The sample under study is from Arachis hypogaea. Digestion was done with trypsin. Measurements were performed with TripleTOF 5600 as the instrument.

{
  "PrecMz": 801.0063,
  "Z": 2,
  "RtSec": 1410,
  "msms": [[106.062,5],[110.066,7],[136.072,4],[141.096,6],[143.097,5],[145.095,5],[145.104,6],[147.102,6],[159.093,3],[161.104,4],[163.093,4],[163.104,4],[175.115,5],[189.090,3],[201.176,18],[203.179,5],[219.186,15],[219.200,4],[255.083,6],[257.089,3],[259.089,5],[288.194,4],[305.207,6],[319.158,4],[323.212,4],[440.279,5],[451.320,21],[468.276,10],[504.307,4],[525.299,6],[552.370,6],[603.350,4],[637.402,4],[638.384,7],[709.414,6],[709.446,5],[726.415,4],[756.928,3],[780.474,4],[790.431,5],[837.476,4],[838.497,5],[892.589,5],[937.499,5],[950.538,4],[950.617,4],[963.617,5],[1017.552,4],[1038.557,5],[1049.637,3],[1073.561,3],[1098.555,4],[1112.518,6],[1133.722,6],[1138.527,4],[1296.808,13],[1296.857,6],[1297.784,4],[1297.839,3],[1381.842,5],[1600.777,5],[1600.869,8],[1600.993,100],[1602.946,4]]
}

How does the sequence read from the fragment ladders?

Neutral mass 1599.998 Da (precursor m/z 801.0063, 2+).

Here is the y series, read from the C-terminus and starting from water plus a proton (19.018):
y1 451.320: +432.302 = K(+304.21)
y2 552.370: +101.050 = T
y ion 892.589: +340.219 = residues left unassigned
y ion 963.617: +71.028 = A
y ion 1133.722: +170.105 = a gap that fits A + V, or G + L/I (order open)
Interval from the last y ion to the full peptide (MH+): 467.28 = Y with the terminal +304.21

b ions: N-terminus first, starting mass one proton (1.007):
b1 468.276: +467.269 = Y with the terminal +304.21
b2 525.299: +57.023 = G
b3 638.384: +113.085 = L/I
b4 709.414: +71.030 = A
b ion 837.476: +128.062 = a gap that fits Q, or A + G (order open)
b ion 1049.637: +212.161 = a gap that fits L/I + V (order open)
The gap from the last b ion to the whole peptide (MH+, less water) is 533.36, which corresponds to a gap that fits K(+304.21) + T (order open)

That gives [+304.2054]-YGLA[gap 128.062][gap 212.161]TK[+304.2054]; these steps do not settle the rest. L is written for L/I.

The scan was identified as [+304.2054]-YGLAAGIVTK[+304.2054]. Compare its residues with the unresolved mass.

AG weighs 128.059, for the gap of 128.062.
IV weighs 212.152, for the gap of 212.161.
Its calculated mass is 1599.981 Da, and the precursor gives 1599.998.

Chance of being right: 0.99
Explained peaks: 1600.99 p | 451.32 y1 | 468.28 b1 | 638.38 b3 | 525.30 b2 | 552.37 y2 | 709.41 b4 | 1133.72 y9 | 963.62 y7 | 892.59 y6 | 440.28 a1 | 837.48 b6 | 1049.64 b8